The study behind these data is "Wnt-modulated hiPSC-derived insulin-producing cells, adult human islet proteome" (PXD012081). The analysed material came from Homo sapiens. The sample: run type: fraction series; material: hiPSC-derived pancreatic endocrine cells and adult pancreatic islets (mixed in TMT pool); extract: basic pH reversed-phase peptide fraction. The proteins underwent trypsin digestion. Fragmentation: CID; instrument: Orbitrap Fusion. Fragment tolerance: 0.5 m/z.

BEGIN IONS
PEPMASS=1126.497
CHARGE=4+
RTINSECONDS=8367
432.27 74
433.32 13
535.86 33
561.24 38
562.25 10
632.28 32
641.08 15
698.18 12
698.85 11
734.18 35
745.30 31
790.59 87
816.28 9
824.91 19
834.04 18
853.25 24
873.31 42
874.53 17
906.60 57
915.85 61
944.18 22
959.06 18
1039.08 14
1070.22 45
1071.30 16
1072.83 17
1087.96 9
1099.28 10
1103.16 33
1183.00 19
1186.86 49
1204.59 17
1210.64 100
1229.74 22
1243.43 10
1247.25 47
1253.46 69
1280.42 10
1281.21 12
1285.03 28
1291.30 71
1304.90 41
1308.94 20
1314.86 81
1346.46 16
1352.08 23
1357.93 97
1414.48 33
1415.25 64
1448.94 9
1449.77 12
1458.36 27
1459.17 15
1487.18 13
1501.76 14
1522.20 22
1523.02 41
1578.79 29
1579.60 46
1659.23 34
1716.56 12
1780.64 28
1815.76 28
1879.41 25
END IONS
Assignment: (tmt)-C(cam)VHGQC(cam)VPLDALSYSC(cam)QC(cam)QDGYSGALC(cam)NQAGALAEPC(cam)R as its M+1 isotope
How sure: weak
Alternatives: (tmt)-C(cam)VHGQC(cam)VPLDALSYSC(cam)QC(cam)Q(deam)DGYSGALC(cam)NQAGALAEPC(cam)R, very weak; (tmt)-C(cam)VHGQC(cam)VPLDALSYSC(cam)Q(deam)C(cam)QDGYSGALC(cam)NQAGALAEPC(cam)R, very weak
Observed mass: 4501.959 Da (M+1 peak)
Peak annotations (top candidate): y3 = 432.27 | y3 13C = 433.32 | b7++ = 535.86 | y4 = 561.24 | y4 13C = 562.25 | y5 = 632.28 | b9++ = 641.08 | b10++ = 698.18 | b11++ = 734.18 | y6 = 745.30 | b12++ = 790.59 | y7 = 816.28 | b13++ = 834.04 | y8 = 873.31 | b14++ = 915.85 | b15++ = 959.06 | b16++ = 1039.08 | b17++ = 1103.16 | b18++ = 1183.00 | y22-H2O++ = 1204.59 | b19++ = 1247.25 | b9 = 1280.42 | b20++ = 1304.90 | y12 = 1346.46 | b22++ = 1414.48 | b23++ = 1458.36 | b25++ = 1522.20 | b26++ = 1578.79 | b12 = 1579.60 | y31++ = 1716.56 | b30++ = 1815.76 | b32++ = 1879.41